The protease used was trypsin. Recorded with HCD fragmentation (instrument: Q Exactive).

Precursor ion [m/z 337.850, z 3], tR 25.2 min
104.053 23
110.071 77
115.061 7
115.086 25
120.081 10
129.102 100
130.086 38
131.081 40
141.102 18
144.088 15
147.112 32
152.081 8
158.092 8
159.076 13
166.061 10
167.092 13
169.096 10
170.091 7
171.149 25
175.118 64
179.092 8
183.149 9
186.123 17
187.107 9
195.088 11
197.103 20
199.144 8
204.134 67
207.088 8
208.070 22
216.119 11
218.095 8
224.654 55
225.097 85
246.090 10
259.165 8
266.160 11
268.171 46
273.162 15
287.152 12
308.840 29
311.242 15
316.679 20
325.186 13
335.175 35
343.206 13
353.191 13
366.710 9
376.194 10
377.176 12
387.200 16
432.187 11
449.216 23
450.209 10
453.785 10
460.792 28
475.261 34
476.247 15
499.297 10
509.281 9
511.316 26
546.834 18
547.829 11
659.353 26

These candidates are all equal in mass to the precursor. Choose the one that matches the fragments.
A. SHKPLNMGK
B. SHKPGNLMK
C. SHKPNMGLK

A, namely SHKPLNMGK.

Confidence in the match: 99%
Peak identities: imm(M) = 104.05; imm(H) = 110.07; y1-H2O = 129.10; y1-NH3 = 130.09; y1 = 147.11; y2-H2O = 186.12; y2-NH3 = 187.11; a2 = 197.10; y2 = 204.13; b2-H2O = 207.09; b2 = 225.10; b5-H2O++ = 273.16; y8+++ = 308.84; int PLN = 325.19; y3 = 335.18; b3 = 353.19; y4-NH3 = 432.19; y4 = 449.22; y6 = 659.35